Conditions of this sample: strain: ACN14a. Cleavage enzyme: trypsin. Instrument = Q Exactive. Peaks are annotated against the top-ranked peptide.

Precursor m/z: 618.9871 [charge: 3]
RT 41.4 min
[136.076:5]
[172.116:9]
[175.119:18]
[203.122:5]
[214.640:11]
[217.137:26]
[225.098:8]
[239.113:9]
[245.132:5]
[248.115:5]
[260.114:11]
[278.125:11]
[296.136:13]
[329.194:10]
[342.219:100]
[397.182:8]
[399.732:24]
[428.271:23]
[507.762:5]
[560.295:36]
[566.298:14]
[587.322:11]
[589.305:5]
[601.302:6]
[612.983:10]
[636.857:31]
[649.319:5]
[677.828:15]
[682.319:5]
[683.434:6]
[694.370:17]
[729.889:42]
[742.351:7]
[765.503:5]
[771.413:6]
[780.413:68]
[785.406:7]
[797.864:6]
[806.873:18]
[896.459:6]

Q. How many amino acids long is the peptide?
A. It contains 17 residues.

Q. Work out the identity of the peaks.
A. 342.219 [y6(2+)], 780.413 [y14(2+)], 729.889 [y13(2+)], 636.857 [y11(2+)], 399.732 [y7(2+)], 175.119 [y1], 694.370 [y12(2+)], 566.298 [y15(3+)], 296.136 [b3], 278.125 [b3-H2O], 587.322 [y10(2+)], 329.194 [y3], 612.983 [p-H2O(3+)], 239.113 [internal-HT], 225.098 [internal-SH], 397.182 [b4], 896.459 [y8-NH3], 771.413 [y14-H2O(2+)], 683.434 [y6], 682.319 [b7]

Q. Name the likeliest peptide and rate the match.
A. ASHTADVFLDDVRVPGR, probability 0.99